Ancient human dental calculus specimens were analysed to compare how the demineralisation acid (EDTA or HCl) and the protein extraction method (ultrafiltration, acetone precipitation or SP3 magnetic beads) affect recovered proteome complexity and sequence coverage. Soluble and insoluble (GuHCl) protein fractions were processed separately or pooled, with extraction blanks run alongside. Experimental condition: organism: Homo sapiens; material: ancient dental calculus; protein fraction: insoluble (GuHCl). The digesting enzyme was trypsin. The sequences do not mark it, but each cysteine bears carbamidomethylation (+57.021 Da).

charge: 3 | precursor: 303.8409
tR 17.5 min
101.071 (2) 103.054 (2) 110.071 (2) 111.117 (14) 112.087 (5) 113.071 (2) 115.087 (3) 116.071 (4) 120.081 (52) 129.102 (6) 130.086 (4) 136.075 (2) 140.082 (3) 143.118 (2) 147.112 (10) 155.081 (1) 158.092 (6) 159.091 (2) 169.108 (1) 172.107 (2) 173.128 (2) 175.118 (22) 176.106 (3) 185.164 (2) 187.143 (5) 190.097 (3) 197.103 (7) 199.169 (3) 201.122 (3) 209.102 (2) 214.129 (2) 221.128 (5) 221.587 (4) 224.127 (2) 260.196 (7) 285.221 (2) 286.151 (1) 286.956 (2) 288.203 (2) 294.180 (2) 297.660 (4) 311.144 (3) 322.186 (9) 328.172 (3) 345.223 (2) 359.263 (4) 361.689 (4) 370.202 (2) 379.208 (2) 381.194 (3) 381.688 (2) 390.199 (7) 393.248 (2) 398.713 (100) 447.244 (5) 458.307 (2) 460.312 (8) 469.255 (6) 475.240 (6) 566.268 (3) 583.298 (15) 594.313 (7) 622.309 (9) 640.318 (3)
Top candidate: IGRNFFR - 0.99
Molecular formula: C42H64N14O9 | Mass error: +3.1 ppm | Intensity explained: 59% | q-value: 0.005 | Order not fixed by the main ion series: none
Ions assigned:
101.071 (2)[unassigned] 103.054 (2)[unassigned] 110.071 (2)[unassigned] 111.117 (14)[unassigned] 112.087 (5)[imm. R-NH3] 113.071 (2)[unassigned] 115.087 (3)[unassigned] 116.071 (4)[unassigned] 120.081 (52)[imm. F] 129.102 (6)[unassigned] 130.086 (4)[unassigned] 136.075 (2)[unassigned] 140.082 (3)[unassigned] 143.118 (2)[a2] 147.112 (10)[unassigned] 155.081 (1)[unassigned] 158.092 (6)[y1-NH3] 159.091 (2)[unassigned] 169.108 (1)[unassigned] 172.107 (2)[unassigned] 173.128 (2)[unassigned] 175.118 (22)[y1] 176.106 (3)[unassigned] 185.164 (2)[unassigned] 187.143 (5)[unassigned] 190.097 (3)[unassigned] 197.103 (7)[unassigned] 199.169 (3)[unassigned] 201.122 (3)[unassigned] 209.102 (2)[unassigned] 214.129 (2)[internal-GR] 221.128 (5)[unassigned] 221.587 (4)[unassigned] 224.127 (2)[unassigned] 260.196 (7)[unassigned] 285.221 (2)[unassigned] 286.151 (1)[b5-NH3++] 286.956 (2)[unassigned] 288.203 (2)[unassigned] 294.180 (2)[unassigned] 297.660 (4)[unassigned] 311.144 (3)[unassigned] 322.186 (9)[y2] 328.172 (3)[internal-GRN] 345.223 (2)[unassigned] 359.263 (4)[unassigned] 361.689 (4)[y5-NH3++] 370.202 (2)[y5++] 379.208 (2)[unassigned] 381.194 (3)[unassigned] 381.688 (2)[unassigned] 390.199 (7)[y6-NH3++] 393.248 (2)[unassigned] 398.713 (100)[y6++] 447.244 (5)[unassigned] 458.307 (2)[unassigned] 460.312 (8)[unassigned] 469.255 (6)[y3] 475.240 (6)[internal-GRNF] 566.268 (3)[y4-NH3] 583.298 (15)[y4] 594.313 (7)[unassigned] 622.309 (9)[unassigned] 640.318 (3)[unassigned]